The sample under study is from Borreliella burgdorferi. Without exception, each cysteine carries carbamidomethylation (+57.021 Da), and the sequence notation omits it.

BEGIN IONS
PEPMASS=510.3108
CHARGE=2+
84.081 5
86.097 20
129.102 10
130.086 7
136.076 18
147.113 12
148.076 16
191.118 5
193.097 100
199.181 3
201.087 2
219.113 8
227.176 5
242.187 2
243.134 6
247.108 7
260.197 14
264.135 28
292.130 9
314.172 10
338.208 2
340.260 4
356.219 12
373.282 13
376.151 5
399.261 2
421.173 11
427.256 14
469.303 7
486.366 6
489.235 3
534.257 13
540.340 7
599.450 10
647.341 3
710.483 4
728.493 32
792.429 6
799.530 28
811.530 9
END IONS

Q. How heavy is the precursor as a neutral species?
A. The value is 1018.607 Da, the product of (m/z − 1.00728) and 2.

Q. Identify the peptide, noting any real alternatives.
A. (+42.01)-YLTNILIK
Conf.: 99%

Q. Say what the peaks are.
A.
m/z 147.113: y(1)
m/z 260.197: y(2)
m/z 373.282: y(3)
m/z 486.366: y(4)
m/z 534.257: b(4)
m/z 647.341: b(5)
m/z 129.102: y(1)-H2O
m/z 130.086: y(1)-NH3
m/z 242.187: y(2)-H2O
m/z 399.261: y(7)-NH3 2+
m/z 340.260: internal-ILI
m/z 84.081: imm. K-NH3
m/z 86.097: imm. L/I
m/z 136.076: imm. Y

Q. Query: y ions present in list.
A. y1, y2, y3 and y4.